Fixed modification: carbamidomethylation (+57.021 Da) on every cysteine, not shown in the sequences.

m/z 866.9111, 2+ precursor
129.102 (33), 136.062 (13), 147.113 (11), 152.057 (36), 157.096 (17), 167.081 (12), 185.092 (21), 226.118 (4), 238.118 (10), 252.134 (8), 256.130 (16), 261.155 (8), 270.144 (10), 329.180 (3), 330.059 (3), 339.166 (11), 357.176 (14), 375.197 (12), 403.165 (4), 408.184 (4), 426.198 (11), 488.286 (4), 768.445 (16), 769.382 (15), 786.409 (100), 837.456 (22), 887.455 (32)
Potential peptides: {"SPATSCELTPSNLNNK": "almost certain, 99%"}
Modified residues: only the fixed ones | Precursor mass error: -1.2 ppm | Cleavages seen: 9 of 15 | Protein's organism: Homo sapiens | Observed mass: 1731.808 Da | Residues the ladder does not order: S1-P2, S5-L8, P10-N12
Fragment ions: 129.102 y1-H2O, 147.113 y1, 157.096 a2, 167.081 b2-H2O, 185.092 b2, 238.118 b3-H2O, 252.134 int PAT-H2O, 256.130 b3, 261.155 y2, 270.144 int PAT, 329.180 a4, 339.166 b4-H2O, 357.176 b4, 375.197 y3, 403.165 int CEL, 426.198 b5-H2O, 488.286 y4, 769.382 y7-NH3, 786.409 y7, 887.455 y8

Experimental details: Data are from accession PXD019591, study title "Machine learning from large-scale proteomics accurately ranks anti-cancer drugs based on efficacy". Origin (species): Homo sapiens. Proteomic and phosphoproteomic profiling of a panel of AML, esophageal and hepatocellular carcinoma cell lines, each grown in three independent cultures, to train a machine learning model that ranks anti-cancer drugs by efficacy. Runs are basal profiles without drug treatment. Conditions of this sample: material: cancer cell line. Protease for the digest: trypsin. Data were collected on Q Exactive Plus.